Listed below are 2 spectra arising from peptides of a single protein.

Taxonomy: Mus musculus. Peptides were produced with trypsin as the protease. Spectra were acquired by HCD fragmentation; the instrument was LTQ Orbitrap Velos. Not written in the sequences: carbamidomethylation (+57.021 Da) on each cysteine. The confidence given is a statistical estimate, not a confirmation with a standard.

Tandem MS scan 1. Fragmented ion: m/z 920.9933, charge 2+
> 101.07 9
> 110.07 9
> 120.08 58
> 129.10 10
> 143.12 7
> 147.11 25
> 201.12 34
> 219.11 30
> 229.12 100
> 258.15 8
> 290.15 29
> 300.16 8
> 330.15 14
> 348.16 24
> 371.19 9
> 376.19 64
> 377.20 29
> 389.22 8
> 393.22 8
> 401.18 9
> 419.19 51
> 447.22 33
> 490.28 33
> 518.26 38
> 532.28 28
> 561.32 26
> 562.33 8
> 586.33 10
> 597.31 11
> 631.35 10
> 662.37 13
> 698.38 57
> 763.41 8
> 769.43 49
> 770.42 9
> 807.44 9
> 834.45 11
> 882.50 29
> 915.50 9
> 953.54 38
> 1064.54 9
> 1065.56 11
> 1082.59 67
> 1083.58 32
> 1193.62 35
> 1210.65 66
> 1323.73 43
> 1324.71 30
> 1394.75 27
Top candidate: VEFAALQEALAHALTEK (prob. 0.99)
Labelled peaks:
229.12,b2
1082.59,y10
1210.65,y11
376.19,b3
120.08,F immonium
698.38,y6
419.19,int(EFAA)
769.43,y7
1323.73,y12
518.26,b5
953.54,y9
1193.62,y11-17
201.12,a2
447.22,b4
490.28,y4
219.11,int(FA)
290.15,int(FAA)
377.20,y3
882.50,y8
1394.75,y13
561.32,y5
147.11,y1
348.16,int(EFA)
330.15,int(EFA-18)
662.37,y12(2+)
1065.56,y10-17
597.31,y11-17(2+)
631.35,b6
129.10,y1-18
371.19,int(LQE)
101.07,Q immonium
110.07,H immonium
393.22,int(ALAH)
258.15,y2-18

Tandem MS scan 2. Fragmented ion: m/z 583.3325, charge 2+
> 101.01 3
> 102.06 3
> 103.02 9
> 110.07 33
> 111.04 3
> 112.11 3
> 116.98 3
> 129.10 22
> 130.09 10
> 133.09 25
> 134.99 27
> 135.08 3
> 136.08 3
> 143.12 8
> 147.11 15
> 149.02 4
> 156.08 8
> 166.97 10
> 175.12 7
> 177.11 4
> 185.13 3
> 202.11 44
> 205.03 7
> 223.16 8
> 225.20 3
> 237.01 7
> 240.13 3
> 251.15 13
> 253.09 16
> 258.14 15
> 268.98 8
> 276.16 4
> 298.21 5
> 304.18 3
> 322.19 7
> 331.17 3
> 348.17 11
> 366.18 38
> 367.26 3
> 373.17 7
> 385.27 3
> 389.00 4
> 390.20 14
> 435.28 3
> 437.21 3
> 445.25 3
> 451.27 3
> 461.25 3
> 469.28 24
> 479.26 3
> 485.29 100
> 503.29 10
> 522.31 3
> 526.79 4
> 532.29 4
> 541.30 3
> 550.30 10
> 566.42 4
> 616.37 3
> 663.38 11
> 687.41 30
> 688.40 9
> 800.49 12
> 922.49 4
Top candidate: IDHLALLNEK (prob. 0.99)
Labelled peaks:
366.18,b3
110.07,H immonium
687.41,y6
469.28,y8(2+)
129.10,y1-18
258.14,y2-18
147.11,y1
390.20,y3
800.49,y7
663.38,b6
348.17,b3-18
503.29,y4
550.30,b5
130.09,y1-17
373.17,y3-17
322.19,int(HLA)
298.21,int(LAL)
532.29,b5-18
276.16,y2
526.79,y9(2+)
437.21,int(DHLA)
479.26,b4
461.25,b4-18
616.37,y5
102.06,E immonium
451.27,a4
522.31,a5

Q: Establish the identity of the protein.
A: Nuclear mitotic apparatus protein 1 (Numa1, E9Q7G0).